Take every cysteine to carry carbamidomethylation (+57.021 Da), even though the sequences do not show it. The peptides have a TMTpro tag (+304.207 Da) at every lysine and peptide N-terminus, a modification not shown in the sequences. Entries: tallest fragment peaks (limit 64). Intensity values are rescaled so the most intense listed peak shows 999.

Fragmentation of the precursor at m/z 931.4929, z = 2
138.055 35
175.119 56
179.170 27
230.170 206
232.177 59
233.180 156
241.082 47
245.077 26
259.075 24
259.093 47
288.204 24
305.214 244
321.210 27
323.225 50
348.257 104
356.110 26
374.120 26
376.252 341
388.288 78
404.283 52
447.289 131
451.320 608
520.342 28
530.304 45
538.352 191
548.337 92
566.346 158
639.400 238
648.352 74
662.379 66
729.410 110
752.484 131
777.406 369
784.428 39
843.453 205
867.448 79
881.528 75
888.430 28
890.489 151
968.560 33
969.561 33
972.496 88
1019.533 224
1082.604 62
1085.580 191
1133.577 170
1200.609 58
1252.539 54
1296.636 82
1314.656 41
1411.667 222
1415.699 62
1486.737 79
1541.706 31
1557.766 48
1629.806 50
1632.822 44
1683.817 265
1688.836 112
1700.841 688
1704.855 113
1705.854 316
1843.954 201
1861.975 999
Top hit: AATNDLENYDK
Reliability: confident
PTMs: only the fixed ones; Calculated mass: 1860.9715 Da; Precursor mass error: -0.1 ppm; Share of listed intensity explained: 55%; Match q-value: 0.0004; Organism: Python bivittatus; Measured neutral mass: 1860.971 Da
Matched peaks:
m/z 451.320: y(1)+
m/z 566.346: y(2)+
m/z 729.410: y(3)+
m/z 843.453: y(4)+
m/z 972.496: y(5)+
m/z 1085.580: y(6)+
m/z 1200.609: y(7)+
m/z 1314.656: y(8)+
m/z 1415.699: y(9)+
m/z 1486.737: y(10)+
m/z 376.252: b(1)+
m/z 447.289: b(2)+
m/z 548.337: b(3)+
m/z 662.379: b(4)+
m/z 777.406: b(5)+
m/z 890.489: b(6)+
m/z 1019.533: b(7)+
m/z 1133.577: b(8)+
m/z 1296.636: b(9)+
m/z 1411.667: b(10)+
m/z 348.257: a(1)+
m/z 520.342: a(3)+
m/z 1861.975: precursor+
m/z 305.214: cleaved tag

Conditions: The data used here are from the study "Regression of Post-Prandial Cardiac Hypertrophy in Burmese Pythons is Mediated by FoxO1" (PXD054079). The sample is from Python bivittatus. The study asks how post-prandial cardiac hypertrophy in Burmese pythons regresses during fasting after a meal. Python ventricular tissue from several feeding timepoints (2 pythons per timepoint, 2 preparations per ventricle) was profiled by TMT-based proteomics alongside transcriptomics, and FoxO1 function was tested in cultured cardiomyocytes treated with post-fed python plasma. Conditions of this sample: material: heart ventricle tissue; mixed: pooled feeding timepoints (TMT multiplex). Protein cleavage by trypsin. MS/MS acquired on Q Exactive HF-X. Fragment m/z values are singly charged equivalents where a charge could be assigned, and as recorded otherwise.